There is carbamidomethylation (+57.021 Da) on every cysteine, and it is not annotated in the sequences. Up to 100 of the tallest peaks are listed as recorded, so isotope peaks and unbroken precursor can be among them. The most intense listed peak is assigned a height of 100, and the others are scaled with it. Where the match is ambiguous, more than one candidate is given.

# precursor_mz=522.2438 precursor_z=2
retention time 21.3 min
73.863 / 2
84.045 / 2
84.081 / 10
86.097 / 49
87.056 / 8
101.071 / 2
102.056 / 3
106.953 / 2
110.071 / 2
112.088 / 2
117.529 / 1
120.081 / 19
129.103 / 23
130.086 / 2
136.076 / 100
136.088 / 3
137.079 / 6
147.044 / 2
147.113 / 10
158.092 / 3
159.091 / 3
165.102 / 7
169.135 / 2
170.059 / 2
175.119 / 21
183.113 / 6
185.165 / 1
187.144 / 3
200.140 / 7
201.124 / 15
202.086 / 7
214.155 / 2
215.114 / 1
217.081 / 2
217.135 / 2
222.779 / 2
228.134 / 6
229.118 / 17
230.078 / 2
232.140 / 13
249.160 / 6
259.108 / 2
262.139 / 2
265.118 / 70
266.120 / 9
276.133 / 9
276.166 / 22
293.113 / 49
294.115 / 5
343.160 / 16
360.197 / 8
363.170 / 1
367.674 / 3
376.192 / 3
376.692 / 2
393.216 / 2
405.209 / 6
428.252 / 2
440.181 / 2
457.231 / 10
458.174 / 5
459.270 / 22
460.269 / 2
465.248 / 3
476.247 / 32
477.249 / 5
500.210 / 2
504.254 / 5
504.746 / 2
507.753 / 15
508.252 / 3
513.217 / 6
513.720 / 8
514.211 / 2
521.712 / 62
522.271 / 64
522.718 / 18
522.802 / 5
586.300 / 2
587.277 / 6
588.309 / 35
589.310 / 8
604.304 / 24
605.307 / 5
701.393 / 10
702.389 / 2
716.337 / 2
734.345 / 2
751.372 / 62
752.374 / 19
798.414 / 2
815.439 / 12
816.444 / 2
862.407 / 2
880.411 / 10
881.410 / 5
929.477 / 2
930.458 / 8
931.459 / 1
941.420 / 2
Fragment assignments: immonium E-H2O at 84.05, immonium Q at 101.07, immonium E at 102.06, immonium R-NH3 at 112.09, immonium F at 120.08, immonium Y at 136.08, immonium Y iso1 at 137.08, y1-NH3 at 158.09, y1 at 175.12, a2 at 265.12, a2 iso1 at 266.12, int. FQ at 276.13, y2 at 276.17, b2 at 293.11, b2 iso1 at 294.12, y6-NH3 2+ at 367.67, y6 2+ at 376.19, y6 2+ iso1 at 376.69, y3 at 405.21, b3 at 440.18, y4 at 476.25, y4 iso1 at 477.25, y5-H2O at 586.30, y5-NH3 at 587.28, y5 at 604.30, y5 iso1 at 605.31, y6-NH3 at 734.35, y6 at 751.37, y6 iso1 at 752.37, y7-H2O at 862.41, y7 at 880.41, y7 iso1 at 881.41
Proposed peptide: YEFQAETR
Confidence: 0.99
Formula: C46H66N12O16; Theoretical neutral mass: 1042.4720 Da; Bonds covered: 7 of 7; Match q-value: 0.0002; Protein: Heat shock protein 75 kDa, mitochondrial (PSYICH_LOCUS14607, A0A9P0D3U9); Protein positions: 71-78; Organism: Psylliodes chrysocephalus; Residues the ladder does not order: none
Apparently also in the isolation window: LDNLEVQGR [z=2] - b2 at 229.12, y2 at 232.14, b3 at 343.16, y3 at 360.20, y4 at 459.27, y5 at 588.31, y6 at 701.39, y7 at 815.44, y8 at 930.46

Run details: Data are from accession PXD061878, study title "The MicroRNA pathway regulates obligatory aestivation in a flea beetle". organism=Psylliodes chrysocephalus. Sample details: material: whole body, adult females (pool of 4). Protease for the digest: trypsin. Acquired on Q Exactive with HCD.